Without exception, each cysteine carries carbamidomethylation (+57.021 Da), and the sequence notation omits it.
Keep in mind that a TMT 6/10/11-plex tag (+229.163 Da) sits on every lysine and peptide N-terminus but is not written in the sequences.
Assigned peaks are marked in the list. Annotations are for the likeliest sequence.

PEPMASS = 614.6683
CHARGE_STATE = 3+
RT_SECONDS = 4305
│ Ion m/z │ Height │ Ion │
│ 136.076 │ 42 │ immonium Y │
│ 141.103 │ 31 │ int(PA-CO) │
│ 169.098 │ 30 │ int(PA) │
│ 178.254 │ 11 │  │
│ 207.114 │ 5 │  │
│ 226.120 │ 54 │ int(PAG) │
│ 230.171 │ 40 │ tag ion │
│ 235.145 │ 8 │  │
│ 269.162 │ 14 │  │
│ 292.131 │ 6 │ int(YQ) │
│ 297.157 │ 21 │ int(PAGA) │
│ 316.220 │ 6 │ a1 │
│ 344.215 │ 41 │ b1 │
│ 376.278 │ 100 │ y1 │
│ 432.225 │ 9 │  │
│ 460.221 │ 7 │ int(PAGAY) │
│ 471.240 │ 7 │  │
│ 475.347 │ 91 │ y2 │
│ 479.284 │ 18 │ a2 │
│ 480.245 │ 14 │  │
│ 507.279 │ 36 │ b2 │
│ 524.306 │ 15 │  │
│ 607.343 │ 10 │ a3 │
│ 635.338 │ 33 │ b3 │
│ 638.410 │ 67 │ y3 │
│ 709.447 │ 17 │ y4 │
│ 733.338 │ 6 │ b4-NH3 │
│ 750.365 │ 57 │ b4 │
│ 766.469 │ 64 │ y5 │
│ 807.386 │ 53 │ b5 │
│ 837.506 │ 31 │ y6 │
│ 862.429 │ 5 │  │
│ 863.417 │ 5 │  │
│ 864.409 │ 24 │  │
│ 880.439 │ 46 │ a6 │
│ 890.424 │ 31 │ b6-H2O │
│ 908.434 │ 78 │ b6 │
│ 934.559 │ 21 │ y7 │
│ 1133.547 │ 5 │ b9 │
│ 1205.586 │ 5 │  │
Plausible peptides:
* NYQDGTPAGAYVK: 99%
Modified residues: only the fixed ones
Theoretical neutral mass: 1840.9725 Da
Mass error: +5.7 ppm
Share of listed intensity explained: 90%
Species: Desulfitobacterium hafniense

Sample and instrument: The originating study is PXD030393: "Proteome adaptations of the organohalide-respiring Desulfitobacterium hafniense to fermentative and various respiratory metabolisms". Source species: Desulfitobacterium hafniense DCB-2. Sample details: strain: DCB-2; material: cells; extract: OFF-Gel peptide fraction; fraction: 06. Enzymatic digestion was performed using trypsin. The fragmentation method was HCD, and the measurements were made on Orbitrap Fusion Lumos.